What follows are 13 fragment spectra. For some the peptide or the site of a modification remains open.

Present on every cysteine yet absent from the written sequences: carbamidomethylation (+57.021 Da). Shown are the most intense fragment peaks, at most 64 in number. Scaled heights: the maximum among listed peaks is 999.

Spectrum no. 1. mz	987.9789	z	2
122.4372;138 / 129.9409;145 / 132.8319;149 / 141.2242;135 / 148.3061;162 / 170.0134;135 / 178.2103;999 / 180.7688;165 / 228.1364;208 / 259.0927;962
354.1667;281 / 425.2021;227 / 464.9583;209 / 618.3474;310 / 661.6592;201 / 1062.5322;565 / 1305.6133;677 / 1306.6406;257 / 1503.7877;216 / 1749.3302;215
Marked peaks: y5 = 618.3474, y9 = 1062.5322, y11 +DQ = 1305.6133, b2 +EE = 259.0927, b3-H2O = 354.1667, b4-H2O = 425.2021, NL internal = 228.1364
Interpretation: EELANLDQSEEVEQITK
P(correct): 90%

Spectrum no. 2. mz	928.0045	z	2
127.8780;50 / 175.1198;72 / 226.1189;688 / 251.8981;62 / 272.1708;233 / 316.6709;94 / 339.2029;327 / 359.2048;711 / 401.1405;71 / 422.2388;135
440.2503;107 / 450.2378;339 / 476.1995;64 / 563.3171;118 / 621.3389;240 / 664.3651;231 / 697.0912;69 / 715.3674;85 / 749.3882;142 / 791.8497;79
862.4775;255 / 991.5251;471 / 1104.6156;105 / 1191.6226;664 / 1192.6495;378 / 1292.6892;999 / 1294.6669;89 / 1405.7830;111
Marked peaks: y1 +R = 175.1198, y2 +P = 272.1708, y3 +S = 359.2048, y5 +YV = 621.3389, y6 +Q = 749.3882, y7 +L = 862.4775, y8 +E = 991.5251, y9 +L = 1104.6156, y10 +S = 1191.6226, y11 +T = 1292.6892, y12 +L = 1405.7830, b4 = 450.2378, b5 +L = 563.3171, b6 +T = 664.3651, a4 = 422.2388, PQ internal = 226.1189, LPQ internal = 339.2029, PQLT internal = 440.2503
Interpretation: (pyro)-QLPQLTSLELQYVSPR
P(correct): 99%

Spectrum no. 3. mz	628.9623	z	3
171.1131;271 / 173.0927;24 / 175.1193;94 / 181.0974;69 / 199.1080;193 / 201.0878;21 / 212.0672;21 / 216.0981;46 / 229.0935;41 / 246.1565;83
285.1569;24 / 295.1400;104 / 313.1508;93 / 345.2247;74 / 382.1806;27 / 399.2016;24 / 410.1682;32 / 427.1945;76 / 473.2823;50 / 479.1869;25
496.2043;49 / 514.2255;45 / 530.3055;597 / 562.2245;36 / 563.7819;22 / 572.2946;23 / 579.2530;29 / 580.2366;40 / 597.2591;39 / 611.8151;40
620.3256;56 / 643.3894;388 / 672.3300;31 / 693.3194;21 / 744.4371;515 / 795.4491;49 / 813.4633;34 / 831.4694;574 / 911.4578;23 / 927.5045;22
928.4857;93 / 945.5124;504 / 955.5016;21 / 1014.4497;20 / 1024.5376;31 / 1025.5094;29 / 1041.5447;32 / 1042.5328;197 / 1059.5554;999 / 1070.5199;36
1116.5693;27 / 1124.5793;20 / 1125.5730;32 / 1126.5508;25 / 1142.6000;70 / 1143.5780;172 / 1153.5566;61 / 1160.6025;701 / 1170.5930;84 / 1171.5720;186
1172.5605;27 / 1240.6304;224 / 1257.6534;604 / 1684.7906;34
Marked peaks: y5 = 672.3300, y14 = 1684.7906, b2 +AE = 201.0878, b9 = 1014.4497, a2 = 173.0927
Interpretation: AEVNRADEEAQFSYQK
P(correct): 60%

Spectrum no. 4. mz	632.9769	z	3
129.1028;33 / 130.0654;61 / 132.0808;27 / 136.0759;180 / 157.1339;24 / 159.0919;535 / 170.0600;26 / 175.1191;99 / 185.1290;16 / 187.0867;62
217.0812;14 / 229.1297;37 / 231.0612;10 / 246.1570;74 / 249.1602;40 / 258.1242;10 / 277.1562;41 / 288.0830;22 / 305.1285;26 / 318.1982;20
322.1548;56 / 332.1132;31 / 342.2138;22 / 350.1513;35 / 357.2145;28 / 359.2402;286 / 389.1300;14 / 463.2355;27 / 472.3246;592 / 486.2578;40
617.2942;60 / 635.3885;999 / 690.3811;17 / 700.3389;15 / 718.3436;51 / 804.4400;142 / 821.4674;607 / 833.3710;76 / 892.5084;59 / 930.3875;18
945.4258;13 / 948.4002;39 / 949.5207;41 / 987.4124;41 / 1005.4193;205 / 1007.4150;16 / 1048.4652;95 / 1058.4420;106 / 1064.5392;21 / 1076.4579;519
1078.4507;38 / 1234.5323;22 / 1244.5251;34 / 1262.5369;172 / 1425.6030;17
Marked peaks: y1 +R = 175.1191, y2 +A = 246.1570, y3 +I = 359.2402, y4 +L = 472.3246, y5 +Y = 635.3885, y5^2+ = 318.1982, y6 +W = 821.4674, y7 +A = 892.5084, y8 +G = 949.5207, b3 +KVE = 357.2145, b4 +E = 486.2578, b5 +M = 617.2942, b6 +T = 718.3436, b7 +D = 833.3710, b8 +D = 948.4002, b9 +G = 1005.4193, b10 +A = 1076.4579, b11 +W = 1262.5369, b12 +Y = 1425.6030, y2-NH3 = 229.1297, y3-NH3 = 342.2138, y6-NH3 = 804.4400, b6-H2O = 700.3389, b8-H2O = 930.3875, b9-H2O = 987.4124, b10-H2O = 1058.4420, b11-H2O = 1244.5251, a10 = 1048.4652, IA-CO internal = 157.1339, IA internal = 185.1290, TD internal = 217.0812, DD internal = 231.0612, YL-CO internal = 249.1602, AW internal = 258.1242, YL internal = 277.1562, DDG internal = 288.0830, WY-CO internal = 322.1548, WY internal = 350.1513, TDDG internal = 389.1300, WYL internal = 463.2355, Imm-Y = 136.0759, Imm-W = 159.0919
Interpretation: KVEEMTDDGAWYLIAR
P(correct): 99%

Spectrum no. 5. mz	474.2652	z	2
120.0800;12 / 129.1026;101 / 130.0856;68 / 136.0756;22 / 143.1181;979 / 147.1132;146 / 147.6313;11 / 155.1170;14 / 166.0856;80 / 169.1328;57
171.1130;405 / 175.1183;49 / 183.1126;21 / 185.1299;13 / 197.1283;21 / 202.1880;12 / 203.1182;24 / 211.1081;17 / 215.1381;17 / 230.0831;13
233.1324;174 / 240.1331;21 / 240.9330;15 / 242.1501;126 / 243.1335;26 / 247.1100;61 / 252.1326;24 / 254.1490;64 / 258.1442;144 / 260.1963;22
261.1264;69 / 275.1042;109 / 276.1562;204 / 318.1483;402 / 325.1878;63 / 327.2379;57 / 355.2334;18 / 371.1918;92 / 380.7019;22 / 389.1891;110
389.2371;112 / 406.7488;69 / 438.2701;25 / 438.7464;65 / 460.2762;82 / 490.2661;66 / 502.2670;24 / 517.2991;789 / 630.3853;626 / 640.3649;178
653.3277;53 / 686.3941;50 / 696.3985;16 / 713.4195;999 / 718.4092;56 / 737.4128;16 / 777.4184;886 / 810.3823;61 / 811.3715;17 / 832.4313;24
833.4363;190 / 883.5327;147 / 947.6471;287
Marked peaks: y1 +K = 147.1132, y2 +E = 276.1562, y3 +I = 389.2371, y4 +A = 460.2762, y5 +G = 517.2991, y6 +I = 630.3853, y7 +M(ox) = 777.4184, y8^2+ +V = 438.7464, b2 +AV = 171.1130, b3 +M(ox) = 318.1483, y1-H2O = 129.1026, y1-NH3 = 130.0856, y2-H2O = 258.1442, y7-CH4SO = 713.4195, y7-NH3^2+ = 380.7019, y8-CH4SO^2+ = 406.7488, b3-CH4SO = 254.1490, a2 = 143.1181, AI internal = 185.1299, IE-CO internal = 215.1381, M(ox)I-CO internal = 233.1324, IGA internal = 242.1501, IE internal = 243.1335, VM(ox) internal = 247.1100, M(ox)I internal = 261.1264, IGAI internal = 355.2334, GAIE internal = 371.1918, M(ox)IGA internal = 389.1891
Interpretation: AVM(ox)IGAIEK
P(correct): 99%

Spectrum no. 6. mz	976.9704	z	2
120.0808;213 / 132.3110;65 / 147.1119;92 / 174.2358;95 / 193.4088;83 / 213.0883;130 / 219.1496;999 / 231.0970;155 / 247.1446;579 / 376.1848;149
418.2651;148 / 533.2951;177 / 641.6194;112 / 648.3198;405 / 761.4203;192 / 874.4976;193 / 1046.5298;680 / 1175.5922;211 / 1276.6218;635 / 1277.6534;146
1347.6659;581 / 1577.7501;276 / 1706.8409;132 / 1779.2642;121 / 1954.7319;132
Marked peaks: y1 +K = 147.1119, y4 +TAV = 418.2651, y5 +D = 533.2951, y6 +D = 648.3198, y8 +IL = 874.4976, y10 +GD = 1046.5298, y11 +E = 1175.5922, y12 +T = 1276.6218, y13 +A = 1347.6659, y15 +TE = 1577.7501, b2 +FV = 247.1446, b3 +E = 376.1848, a2 = 219.1496, ET-H2O internal = 213.0883, ET internal = 231.0970, Imm-F = 120.0808
Interpretation: FVETEATEGDILDDTAVK
P(correct): 99%

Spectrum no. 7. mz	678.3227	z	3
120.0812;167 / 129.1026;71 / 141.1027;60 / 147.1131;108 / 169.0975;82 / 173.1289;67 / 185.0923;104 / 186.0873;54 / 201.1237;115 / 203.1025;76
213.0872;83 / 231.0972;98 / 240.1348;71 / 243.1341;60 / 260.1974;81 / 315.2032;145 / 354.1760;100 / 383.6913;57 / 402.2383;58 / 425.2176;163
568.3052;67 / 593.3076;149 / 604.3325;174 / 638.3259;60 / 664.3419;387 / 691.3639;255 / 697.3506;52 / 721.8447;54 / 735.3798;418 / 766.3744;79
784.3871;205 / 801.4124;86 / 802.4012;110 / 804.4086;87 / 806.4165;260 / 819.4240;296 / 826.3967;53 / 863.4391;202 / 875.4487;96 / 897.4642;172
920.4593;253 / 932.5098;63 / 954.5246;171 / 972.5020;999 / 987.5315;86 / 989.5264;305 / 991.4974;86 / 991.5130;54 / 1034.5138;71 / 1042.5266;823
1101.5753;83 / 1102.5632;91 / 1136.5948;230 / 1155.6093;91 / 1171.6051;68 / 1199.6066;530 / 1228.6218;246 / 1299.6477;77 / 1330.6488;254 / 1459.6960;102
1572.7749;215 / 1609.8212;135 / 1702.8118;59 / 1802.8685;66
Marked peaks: y1 +K = 147.1131, y2 +L = 260.1974, y8 = 987.5315, y9 +D = 1102.5632, y10 +P = 1199.6066, y11 +M = 1330.6488, y12 +E = 1459.6960, y13 +L = 1572.7749, y15 +TE = 1802.8685, b2 +ET = 231.0972, y1-H2O = 129.1026, b2-H2O = 213.0872, a2 = 203.1025, Imm-F = 120.0812
Interpretation: ETTELEMPDHENTFVLK
P(correct): 99%

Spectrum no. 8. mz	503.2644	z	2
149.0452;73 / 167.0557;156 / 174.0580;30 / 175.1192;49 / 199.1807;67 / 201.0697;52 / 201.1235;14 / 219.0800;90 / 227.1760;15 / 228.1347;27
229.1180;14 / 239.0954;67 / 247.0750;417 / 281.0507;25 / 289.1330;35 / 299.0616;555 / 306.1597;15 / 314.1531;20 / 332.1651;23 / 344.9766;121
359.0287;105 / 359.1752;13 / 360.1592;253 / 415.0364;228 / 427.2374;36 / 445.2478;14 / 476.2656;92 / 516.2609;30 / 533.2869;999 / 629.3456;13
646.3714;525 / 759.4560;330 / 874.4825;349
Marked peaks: y1 +R = 175.1192, y2 +M = 306.1597, y4 +GL = 476.2656, y5 +G = 533.2869, y6 +I = 646.3714, y7 +L = 759.4560, y8 +D = 874.4825, b2 +MD = 247.0750, b3 +L = 360.1592, y2-NH3 = 289.1330, y5-NH3 = 516.2609, y6-NH3 = 629.3456, a2 = 219.0800, a3 = 332.1651, LI-CO internal = 199.1807, DL-CO internal = 201.1235, LI internal = 227.1760, IGG internal = 228.1347, DL internal = 229.1180, GGLM internal = 359.1752
Interpretation: MDLIGGLMR
P(correct): 99%

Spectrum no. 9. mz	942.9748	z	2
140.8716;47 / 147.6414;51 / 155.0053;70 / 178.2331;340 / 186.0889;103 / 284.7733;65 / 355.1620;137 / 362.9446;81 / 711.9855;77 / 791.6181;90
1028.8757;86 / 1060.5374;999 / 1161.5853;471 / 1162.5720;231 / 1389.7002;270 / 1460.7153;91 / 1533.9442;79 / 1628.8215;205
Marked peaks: y11 = 1060.5374, y12 +T = 1161.5853, y14 +DI = 1389.7002, y15 +A = 1460.7153, y17 +PA = 1628.8215, b3 +GGA = 186.0889, PAAD internal = 355.1620
Interpretation: GGAAPAADITPSALSSANSAR
P(correct): 90%

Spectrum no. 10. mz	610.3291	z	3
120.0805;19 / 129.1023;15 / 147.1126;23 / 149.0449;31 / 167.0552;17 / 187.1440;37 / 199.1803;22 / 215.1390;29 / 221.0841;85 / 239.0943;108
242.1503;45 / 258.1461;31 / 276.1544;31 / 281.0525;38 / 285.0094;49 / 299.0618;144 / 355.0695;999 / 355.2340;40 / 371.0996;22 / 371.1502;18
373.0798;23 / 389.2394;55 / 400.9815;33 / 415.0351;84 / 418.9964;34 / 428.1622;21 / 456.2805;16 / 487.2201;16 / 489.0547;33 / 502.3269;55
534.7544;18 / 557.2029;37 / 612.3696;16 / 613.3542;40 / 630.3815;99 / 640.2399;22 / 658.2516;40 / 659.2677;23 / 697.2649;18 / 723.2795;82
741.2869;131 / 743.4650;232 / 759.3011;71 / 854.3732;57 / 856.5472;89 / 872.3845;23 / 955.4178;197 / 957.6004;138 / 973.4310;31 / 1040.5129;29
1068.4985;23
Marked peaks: y1 +K = 147.1126, y2 +E = 276.1544, y3 +L = 389.2394, y4 +I = 502.3269, y5 +Q = 630.3815, y6 +I = 743.4650, y7 +L = 856.5472, y8 +T = 957.6004, b3 +(ac)-M(ox)HT = 428.1622, b4 +E = 557.2029, b5 +T = 658.2516, b6 +T = 759.3011, b7 +L = 872.3845, b8 +T = 973.4310, b8^2+ = 487.2201, y1-H2O = 129.1023, y2-H2O = 258.1461, y5-H2O = 612.3696, y5-NH3 = 613.3542, b5-H2O = 640.2399, b6-H2O = 741.2869, b6-H2O^2+ = 371.1502, b7-H2O = 854.3732, b8-H2O = 955.4178, b9-H2O = 1068.4985, b9-H2O^2+ = 534.7544, TL-CO internal = 187.1440, TL internal = 215.1390, IQ internal = 242.1503, LIQ internal = 355.2340, TLIQ internal = 456.2805
Interpretation: (ac)-M(ox)HTETTLTLIQILEK
P(correct): 99%

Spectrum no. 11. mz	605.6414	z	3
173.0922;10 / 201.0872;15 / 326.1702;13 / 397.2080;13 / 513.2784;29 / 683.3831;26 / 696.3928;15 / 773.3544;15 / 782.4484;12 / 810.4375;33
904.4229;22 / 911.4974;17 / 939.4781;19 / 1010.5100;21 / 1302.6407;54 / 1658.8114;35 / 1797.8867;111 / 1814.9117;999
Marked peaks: y7 = 904.4229, y11 = 1302.6407, y14 +LQD = 1658.8114, b4 = 513.2784, b6 +IG = 683.3831, b7 +V = 782.4484, b8 +E = 911.4974, p = 1814.9117
Interpretation: RLQDIGVENSEENRR
P(correct): 90%

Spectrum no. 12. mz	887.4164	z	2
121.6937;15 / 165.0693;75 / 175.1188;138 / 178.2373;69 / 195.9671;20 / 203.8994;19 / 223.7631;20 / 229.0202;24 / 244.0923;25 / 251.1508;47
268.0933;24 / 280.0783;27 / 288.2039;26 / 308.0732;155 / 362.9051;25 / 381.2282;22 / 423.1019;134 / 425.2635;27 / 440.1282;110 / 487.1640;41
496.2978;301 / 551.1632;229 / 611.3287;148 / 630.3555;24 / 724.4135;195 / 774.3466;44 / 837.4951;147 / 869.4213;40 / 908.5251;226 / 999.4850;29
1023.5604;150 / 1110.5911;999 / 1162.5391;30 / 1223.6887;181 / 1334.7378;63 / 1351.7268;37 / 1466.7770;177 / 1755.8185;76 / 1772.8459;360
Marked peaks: y1 +R = 175.1188, y2 +L = 288.2039, y3 +H = 425.2635, y4 +A = 496.2978, y5 +D = 611.3287, y6 +L = 724.4135, y7 +I = 837.4951, y8 +A = 908.5251, y9 +D = 1023.5604, y10 +S = 1110.5911, y11 +I = 1223.6887, y12 +Q = 1351.7268, y13 +D = 1466.7770, b2 +M(ox)C = 308.0732, b3 +D = 423.1019, b4 +Q = 551.1632, b4-CH4SO = 487.1640, a2 = 280.0783, DQ internal = 244.0923, HL internal = 251.1508
Interpretation: M(ox)CDQISDAILDAHLR
P(correct): 99%

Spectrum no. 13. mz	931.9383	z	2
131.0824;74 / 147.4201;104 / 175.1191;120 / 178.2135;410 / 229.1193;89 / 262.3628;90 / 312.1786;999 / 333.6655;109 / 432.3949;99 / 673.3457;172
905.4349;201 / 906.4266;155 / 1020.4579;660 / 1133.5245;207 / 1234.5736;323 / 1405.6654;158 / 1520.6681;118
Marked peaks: y1 +R = 175.1191, y2 +H = 312.1786, y5 +FVD = 673.3457, y7 +TM = 905.4349, y8 +D = 1020.4579, y9 +I = 1133.5245, y10 +T = 1234.5736, y12 +GN = 1405.6654, y13 +D = 1520.6681, ID internal = 229.1193
Interpretation: LGTADGNTIDTMFVDHR
P(correct): 99%

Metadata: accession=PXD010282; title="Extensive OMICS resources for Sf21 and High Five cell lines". The study covers Spodoptera frugiperda and Trichoplusia ni. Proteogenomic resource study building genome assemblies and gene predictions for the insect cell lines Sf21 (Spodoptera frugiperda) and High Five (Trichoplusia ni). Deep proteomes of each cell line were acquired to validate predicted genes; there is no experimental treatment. Proteins were cut into peptides with trypsin. Where isotope peaks gave a fragment's charge, it was converted to its singly charged m/z.